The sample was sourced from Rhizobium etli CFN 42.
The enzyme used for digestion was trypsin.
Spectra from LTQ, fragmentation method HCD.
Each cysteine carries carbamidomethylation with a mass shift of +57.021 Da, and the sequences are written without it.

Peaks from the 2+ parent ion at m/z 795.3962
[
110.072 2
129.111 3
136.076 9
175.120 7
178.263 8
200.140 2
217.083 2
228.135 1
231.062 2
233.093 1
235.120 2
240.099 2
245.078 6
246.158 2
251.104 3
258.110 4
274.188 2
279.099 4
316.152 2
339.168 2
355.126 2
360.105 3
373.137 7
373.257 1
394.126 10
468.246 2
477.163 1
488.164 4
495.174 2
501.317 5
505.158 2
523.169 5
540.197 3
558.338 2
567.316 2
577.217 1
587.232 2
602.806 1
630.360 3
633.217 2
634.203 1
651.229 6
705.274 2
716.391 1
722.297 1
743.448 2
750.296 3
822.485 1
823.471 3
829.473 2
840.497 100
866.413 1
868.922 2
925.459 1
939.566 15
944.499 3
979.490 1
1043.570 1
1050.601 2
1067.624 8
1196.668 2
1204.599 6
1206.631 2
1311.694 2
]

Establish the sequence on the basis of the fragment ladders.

The uncharged mass of the precursor at m/z 795.3962 (2+) is 1588.778 Da.

The y series goes from the C-terminus, and its starting value is water plus a proton (19.018):
y1 175.120: +156.102 = R
y2 274.188: +99.068 = V
y3 373.257: +99.069 = V
y4 501.317: +128.060 = Q
y5 630.360: +129.043 = E
y6 743.448: +113.088 = L/I
y7 840.497: +97.049 = P
y8 939.566: +99.069 = V
y9 1067.624: +128.058 = Q
y10 1196.668: +129.044 = E
y11 1311.694: +115.026 = D
Taking the last y ion from MH+ leaves 278.09 = possibly D + Y, or F + M, or M + M(+15.99)

The b-ion series, read from the N-terminus, with a start of 1.007 (one proton):
b2 279.099: +278.092 = possibly D + Y, or F + M, or M + M(+15.99)
b3 394.126: +115.027 = D
b4 523.169: +129.043 = E
b5 651.229: +128.060 = Q
b6 750.296: +99.067 = V

So far the sequence reads <gap 278.092>DEQVPLEQVVR, with masses in place of the unread parts. Leu and Ile weigh the same, so both are written L.

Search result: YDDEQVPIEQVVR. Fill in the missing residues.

Gap 278.092 -> YD (278.090)
The whole peptide comes to 1588.773 Da, against 1588.778 measured.

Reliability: 0.99
Ions assigned: Y immonium = 136.076, y1 = 175.120, int(QV-CO) = 200.140, int(DE-CO) = 217.083, int(QV) = 228.135, int(DD) = 231.062, int(EQ-H2O) = 240.099, int(DE) = 245.078, a2 = 251.104, int(EQ) = 258.110, y2 = 274.188, b2 = 279.099, int(DEQ-H2O) = 355.126, int(DDE) = 360.105, int(DEQ) = 373.137, y3 = 373.257, b3 = 394.126, int(PIEQ) = 468.246, int(DDEQ) = 488.164, a4 = 495.174, y4 = 501.317, b4-H2O = 505.158, b4 = 523.169, int(PIEQV) = 567.316, y5 = 630.360, b5-H2O = 633.217, b5-NH3 = 634.203, b5 = 651.229, a6 = 722.297, y6 = 743.448, b6 = 750.296, y7-H2O = 822.485, y7-NH3 = 823.471, y7 = 840.497, y8 = 939.566, y9-NH3 = 1050.601, y9 = 1067.624, y10 = 1196.668, y11 = 1311.694